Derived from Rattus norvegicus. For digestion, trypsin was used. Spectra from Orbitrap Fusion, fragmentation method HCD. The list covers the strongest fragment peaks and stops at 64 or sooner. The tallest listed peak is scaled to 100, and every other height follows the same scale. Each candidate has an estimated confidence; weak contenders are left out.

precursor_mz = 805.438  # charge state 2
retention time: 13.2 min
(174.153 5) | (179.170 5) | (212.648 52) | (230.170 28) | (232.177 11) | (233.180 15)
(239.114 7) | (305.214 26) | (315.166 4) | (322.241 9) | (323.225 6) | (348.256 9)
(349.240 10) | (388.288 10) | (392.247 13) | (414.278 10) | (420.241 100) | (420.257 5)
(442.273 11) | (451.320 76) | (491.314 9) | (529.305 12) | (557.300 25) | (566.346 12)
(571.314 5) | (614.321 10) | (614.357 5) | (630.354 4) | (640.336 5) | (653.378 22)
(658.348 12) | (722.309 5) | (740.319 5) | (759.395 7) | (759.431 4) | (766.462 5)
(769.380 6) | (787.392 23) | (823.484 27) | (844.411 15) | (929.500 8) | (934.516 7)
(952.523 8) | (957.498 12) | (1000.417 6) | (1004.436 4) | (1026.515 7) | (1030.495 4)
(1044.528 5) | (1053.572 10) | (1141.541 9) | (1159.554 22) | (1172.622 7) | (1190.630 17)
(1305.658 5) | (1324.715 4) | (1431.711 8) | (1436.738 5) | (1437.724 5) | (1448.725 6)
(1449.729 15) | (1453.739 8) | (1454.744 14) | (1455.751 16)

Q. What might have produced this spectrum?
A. (+304.21)-DHTEGLSDK(+304.21)
Est. probability: 99%

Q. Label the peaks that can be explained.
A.
internal HT: 239.114
whole tag: 305.214
a1: 392.247
b1: 420.241
y1: 451.320
a2: 529.305
b2: 557.300
y2: 566.346
a3: 630.354
b3-H2O: 640.336
y3: 653.378
b3: 658.348
a4: 759.395
y4: 766.462
b4-H2O: 769.380
b4: 787.392
y5: 823.484
b5: 844.411
a6: 929.500
y6-H2O: 934.516
y6: 952.523
b6: 957.498
b7-H2O: 1026.515
b7: 1044.528
y7: 1053.572
b8-H2O: 1141.541
b8: 1159.554
y8-H2O: 1172.622
y8: 1190.630

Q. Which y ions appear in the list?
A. y1, y2, y3, y4, y5, y6, y7 and y8.

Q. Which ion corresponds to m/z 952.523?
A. m/z 952.523 corresponds to y6, i.e. the last 6 residues (EGLSDK), charge 1+.

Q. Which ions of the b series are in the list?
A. b1, b2, b3, b4, b5, b6, b7 and b8.